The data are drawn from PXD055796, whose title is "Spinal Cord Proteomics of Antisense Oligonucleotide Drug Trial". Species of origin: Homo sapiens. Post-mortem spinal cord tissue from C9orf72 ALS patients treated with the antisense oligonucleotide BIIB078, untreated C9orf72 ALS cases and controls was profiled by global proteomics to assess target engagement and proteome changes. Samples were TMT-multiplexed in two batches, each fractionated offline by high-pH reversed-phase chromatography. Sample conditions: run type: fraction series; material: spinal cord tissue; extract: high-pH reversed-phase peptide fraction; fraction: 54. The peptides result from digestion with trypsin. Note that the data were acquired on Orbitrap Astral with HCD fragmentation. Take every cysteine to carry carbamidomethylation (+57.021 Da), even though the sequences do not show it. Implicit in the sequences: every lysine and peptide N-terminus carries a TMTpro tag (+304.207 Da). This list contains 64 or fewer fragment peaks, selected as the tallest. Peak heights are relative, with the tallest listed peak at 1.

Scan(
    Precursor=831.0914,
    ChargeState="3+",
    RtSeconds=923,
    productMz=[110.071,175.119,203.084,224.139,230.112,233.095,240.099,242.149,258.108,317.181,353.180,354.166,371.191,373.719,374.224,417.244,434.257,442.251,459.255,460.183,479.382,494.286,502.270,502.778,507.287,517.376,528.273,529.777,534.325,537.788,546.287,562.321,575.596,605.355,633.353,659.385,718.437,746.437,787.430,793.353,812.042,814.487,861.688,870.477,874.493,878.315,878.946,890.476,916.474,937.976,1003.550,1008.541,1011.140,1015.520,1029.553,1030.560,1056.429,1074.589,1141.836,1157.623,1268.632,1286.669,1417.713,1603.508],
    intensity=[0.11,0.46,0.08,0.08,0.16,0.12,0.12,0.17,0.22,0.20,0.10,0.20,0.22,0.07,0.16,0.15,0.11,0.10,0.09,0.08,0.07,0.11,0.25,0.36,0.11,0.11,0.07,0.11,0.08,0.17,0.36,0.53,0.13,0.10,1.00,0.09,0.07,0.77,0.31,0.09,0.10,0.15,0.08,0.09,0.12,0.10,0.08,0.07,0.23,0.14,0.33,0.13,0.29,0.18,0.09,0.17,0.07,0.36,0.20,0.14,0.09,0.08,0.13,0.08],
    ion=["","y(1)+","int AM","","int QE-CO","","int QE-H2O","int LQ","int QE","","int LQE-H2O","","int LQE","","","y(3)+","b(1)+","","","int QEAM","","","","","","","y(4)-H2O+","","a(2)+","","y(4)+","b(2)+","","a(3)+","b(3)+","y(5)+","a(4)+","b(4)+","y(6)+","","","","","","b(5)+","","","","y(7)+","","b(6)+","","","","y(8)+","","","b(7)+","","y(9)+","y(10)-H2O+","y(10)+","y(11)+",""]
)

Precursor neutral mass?
Using (m/z − 1.00728) × 3, the mass is 2490.252 Da.

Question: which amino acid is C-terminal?
Arginine (R)

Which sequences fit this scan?
1) EQALQEAMEQLEQLELER | 0.99